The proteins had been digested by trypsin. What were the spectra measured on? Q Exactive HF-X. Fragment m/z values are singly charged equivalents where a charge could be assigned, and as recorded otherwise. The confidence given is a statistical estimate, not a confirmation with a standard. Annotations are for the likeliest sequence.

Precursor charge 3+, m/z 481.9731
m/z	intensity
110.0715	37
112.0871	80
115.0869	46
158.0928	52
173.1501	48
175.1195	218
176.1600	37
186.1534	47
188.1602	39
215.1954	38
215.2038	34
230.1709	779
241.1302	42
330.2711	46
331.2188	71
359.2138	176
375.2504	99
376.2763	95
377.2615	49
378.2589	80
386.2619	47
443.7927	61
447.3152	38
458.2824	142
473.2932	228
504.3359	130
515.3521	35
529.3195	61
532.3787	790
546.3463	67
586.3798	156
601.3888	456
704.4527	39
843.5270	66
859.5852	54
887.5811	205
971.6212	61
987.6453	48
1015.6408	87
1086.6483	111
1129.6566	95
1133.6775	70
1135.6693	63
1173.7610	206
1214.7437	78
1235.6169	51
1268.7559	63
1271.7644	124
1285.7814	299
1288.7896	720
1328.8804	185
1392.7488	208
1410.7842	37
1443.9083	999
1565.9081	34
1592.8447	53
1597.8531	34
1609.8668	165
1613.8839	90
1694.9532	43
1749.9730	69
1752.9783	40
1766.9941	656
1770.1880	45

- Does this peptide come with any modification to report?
  Yes: a TMT 6/10/11-plex tag on K2 and a TMT 6/10/11-plex tag on K9.

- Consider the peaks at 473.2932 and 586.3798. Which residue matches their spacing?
  The gap equals 113.0866 and corresponds to leucine or isoleucine (L/I), which has a residue mass of 113.0841.

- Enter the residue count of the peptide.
  9 residues long.

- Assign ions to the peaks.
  {"376.2763": "y(1)", "447.3152": "y(2)", "504.3359": "y(3)", "601.3888": "y(4)", "971.6212": "y(7)", "1328.8804": "y(8)", "473.2932": "b(2)", "586.3798": "b(3)", "843.5270": "b(5)", "1443.9083": "parent", "112.0871": "immonium R-17", "230.1709": "whole tag"}

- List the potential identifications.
  DK[TMT6plex]ITRPGAK[TMT6plex] - secure, 99%

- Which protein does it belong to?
  DnaJ homolog subfamily B member 11 (DNAJB11, Q9UBS4), residues 290 to 298.

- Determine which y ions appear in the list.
  y1, y2, y3, y4, y7 and y8.